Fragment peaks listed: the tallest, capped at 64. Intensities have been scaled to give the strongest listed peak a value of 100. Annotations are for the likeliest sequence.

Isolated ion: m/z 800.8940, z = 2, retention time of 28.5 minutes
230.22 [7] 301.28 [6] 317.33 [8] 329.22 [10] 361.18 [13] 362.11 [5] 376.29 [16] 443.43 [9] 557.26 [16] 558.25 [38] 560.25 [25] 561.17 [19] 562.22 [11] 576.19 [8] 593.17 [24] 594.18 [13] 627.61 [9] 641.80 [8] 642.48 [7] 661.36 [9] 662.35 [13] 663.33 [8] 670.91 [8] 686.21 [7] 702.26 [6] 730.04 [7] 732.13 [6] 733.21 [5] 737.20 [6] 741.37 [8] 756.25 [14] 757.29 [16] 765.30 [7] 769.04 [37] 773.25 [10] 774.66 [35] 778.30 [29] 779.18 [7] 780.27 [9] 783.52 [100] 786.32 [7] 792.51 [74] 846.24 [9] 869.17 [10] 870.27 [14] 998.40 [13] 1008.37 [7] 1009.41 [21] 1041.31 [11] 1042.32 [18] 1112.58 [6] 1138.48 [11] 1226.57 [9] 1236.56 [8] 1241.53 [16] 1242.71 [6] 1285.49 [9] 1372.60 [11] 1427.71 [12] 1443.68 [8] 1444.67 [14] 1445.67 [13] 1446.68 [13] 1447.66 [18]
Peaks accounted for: 361.18: y3; 732.13: y6; 1008.37: y8; 317.33: b1; 593.17: b3; 756.25: b4; 869.17: b5
Likeliest peptide: [TMT6plex]-SFEYLQNEGER (95%)
Elemental formula: C67[13C]4H106N17[15N]O24 | Calculated monoisotopic mass: 1599.7732 Da | Error: +0.2 ppm | Explained intensity: 9% | Backbone bonds with an ion: 5 of 10 | Order not fixed by the main ion series: F2-E3, Q6-E8, G9-R11

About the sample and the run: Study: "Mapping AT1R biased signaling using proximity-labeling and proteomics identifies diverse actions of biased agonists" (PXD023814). Species sampled: Homo sapiens. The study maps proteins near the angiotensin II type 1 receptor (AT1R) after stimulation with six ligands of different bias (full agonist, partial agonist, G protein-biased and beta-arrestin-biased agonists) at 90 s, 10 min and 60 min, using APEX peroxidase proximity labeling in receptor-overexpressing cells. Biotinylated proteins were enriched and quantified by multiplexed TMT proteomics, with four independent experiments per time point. Recorded for this sample: material: cells (streptavidin-enriched proximity-labeled proteins); genotype: doxycycline-inducible AT1R-APEX overexpression; extract: biotin-streptavidin enrichment; method: TMT multiplexed labeling, Orbitrap. Proteins were proteolysed with trypsin. Fragmentation | CID. MS2 resolution: low (0.5 m/z tolerance).